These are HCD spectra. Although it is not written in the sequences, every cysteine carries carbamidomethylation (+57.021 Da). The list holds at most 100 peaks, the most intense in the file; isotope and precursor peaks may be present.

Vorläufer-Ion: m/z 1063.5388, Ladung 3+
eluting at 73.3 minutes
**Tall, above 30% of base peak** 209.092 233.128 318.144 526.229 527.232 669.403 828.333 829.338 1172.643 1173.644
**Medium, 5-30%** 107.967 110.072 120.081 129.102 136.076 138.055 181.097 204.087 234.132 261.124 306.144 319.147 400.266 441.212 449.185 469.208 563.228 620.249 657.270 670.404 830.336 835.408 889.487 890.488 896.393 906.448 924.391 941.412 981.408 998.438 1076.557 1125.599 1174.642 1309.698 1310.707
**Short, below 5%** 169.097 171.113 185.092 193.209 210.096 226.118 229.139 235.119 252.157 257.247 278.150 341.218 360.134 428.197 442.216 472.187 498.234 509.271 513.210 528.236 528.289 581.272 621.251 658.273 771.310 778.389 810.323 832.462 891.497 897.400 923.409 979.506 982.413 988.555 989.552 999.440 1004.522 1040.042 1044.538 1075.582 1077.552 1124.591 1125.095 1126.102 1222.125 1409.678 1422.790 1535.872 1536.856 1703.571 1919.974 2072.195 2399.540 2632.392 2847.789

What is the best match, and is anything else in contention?
[-17.0265]-QPPYGMNGLGLAGPAMDLLHPSVGYPATPRK
Chance of being right: 99%
Other contenders: none in contention

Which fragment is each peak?
imm(H) at 110.072, y1-H2O at 129.102, imm(Y) at 136.076, internal-PA at 169.097, internal-GL at 171.113, a2 at 181.097, internal-PS at 185.092, b2 at 209.092, b2 M+1 at 210.096, internal-AGP at 226.118, internal-PY-CO at 233.128, internal-PY-CO M+1 at 234.132, internal-HP at 235.119, internal-PY at 261.124, a3 at 278.150, b3 at 306.144, internal-PYG at 318.144, internal-PYG M+1 at 319.147, internal-GLGL at 341.218, internal-GMNG at 360.134, y3 at 400.266, a4 at 441.212, a4 M+1 at 442.216, internal-PYGM at 449.185, b4 at 469.208, a5 at 498.234, b5 at 526.229, b5 M+1 at 527.232, b5 M+2 at 528.236, internal-PYGMN at 563.228, internal-PYGMNG at 620.249, internal-PYGMNG M+1 at 621.251, b6 at 657.270, b6 M+1 at 658.273, y6 at 669.403, y6 M+1 at 670.404, b7 at 771.310, b8-H2O at 810.323, b8 at 828.333, b8 M+1 at 829.338, b8 M+2 at 830.336, y7 at 832.462, y8 at 889.487, y8 M+1 at 890.488, y8 M+2 at 891.497, b9-H2O at 923.409, b9-NH3 at 924.391, b9 at 941.412, b10-NH3 at 981.408, b10-NH3 M+1 at 982.413, y9 at 988.555, y9 M+1 at 989.552, b10 at 998.438, b10 M+1 at 999.440, y10 at 1075.582, y22²⁺ at 1124.591, y22²⁺ M+1 at 1125.095, y22²⁺ M+2 at 1125.599, y22²⁺ M+3 at 1126.102, y11 at 1172.643, y11 M+1 at 1173.644, y11 M+2 at 1174.642, y12 at 1309.698, y12 M+1 at 1310.707, y13 at 1422.790, y14 at 1535.872

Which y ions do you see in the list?
y3, y6, y7, y8, y9, y10, y11, y12, y13, y14 and y22.

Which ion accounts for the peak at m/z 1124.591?
The ion y22²⁺ accounts for m/z 1124.591: the last 22 residues (GLAGPAMDLLHPSVGYPATPRK), charge 2+.